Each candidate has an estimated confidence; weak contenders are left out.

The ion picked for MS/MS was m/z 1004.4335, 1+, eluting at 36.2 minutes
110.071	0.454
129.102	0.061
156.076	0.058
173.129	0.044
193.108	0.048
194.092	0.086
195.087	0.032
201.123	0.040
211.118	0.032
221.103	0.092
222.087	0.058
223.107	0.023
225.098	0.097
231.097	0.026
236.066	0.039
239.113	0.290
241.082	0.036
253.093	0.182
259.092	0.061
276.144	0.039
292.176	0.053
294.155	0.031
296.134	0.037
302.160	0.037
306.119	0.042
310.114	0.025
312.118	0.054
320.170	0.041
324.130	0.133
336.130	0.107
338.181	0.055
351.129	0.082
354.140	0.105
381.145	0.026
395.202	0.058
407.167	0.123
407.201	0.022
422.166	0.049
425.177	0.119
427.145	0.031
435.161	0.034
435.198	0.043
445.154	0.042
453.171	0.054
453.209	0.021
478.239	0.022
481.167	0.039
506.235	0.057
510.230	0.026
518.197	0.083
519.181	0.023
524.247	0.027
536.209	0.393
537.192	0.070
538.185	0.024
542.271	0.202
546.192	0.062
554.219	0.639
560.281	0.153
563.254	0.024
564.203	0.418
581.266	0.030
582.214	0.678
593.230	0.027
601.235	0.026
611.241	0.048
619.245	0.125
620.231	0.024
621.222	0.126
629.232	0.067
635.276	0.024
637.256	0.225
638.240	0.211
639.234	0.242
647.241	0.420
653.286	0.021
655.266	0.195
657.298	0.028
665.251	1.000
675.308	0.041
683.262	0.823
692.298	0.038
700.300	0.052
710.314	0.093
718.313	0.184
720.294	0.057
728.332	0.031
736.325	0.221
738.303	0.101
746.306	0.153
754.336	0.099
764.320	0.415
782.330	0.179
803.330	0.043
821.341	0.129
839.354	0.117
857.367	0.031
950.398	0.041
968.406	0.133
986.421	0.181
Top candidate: EEADHTVGF (99%)
Calculated monoisotopic mass: 1003.4247 Da | Precursor mass error: +1.5 ppm | Explained intensity: 61% | Bond coverage: 7 of 8 | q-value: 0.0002 | Source protein: Nucleoporin NUP188 (NUP188, Q5SRE5) | Position in protein: 1447-1455 | Taxon: Homo sapiens | Precursor neutral mass: 1003.426 Da
Peak assignments: [(110.071, "H immonium"), (173.129, "int TV-CO"), (201.123, "int TV"), (211.118, "int HT-CO"), (221.103, "int HT-H2O"), (223.107, "y2"), (225.098, "int DH-CO"), (231.097, "a2"), (239.113, "int HT"), (253.093, "int DH"), (259.092, "b2"), (320.170, "int HTV-H2O"), (324.130, "int ADH"), (336.130, "int DHT-H2O"), (338.181, "int HTV"), (354.140, "int DHT"), (395.202, "int HTVG"), (425.177, "int ADHT"), (427.145, "b4-H2O"), (445.154, "b4"), (453.171, "int EADH"), (453.209, "int DHTV"), (542.271, "y5-H2O"), (554.219, "a5"), (560.281, "y5"), (564.203, "b5-H2O"), (582.214, "b5"), (655.266, "a6"), (657.298, "y6-H2O"), (665.251, "b6-H2O"), (675.308, "y6"), (683.262, "b6"), (728.332, "y7-H2O"), (754.336, "a7"), (764.320, "b7-H2O"), (782.330, "b7"), (821.341, "b8-H2O"), (839.354, "b8"), (986.421, "precursor-H2O")]

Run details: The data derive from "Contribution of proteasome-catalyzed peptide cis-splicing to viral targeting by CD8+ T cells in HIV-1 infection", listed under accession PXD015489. Sample: Homo sapiens. Sample details: strain: C8166; material: T cell line cells; treatment: uninfected; extract: HLA class I-bound peptides (W6/32 immunoprecipitation). No digest: the peptides were measured without adding a protease. The spectra were recorded on Orbitrap Fusion Lumos.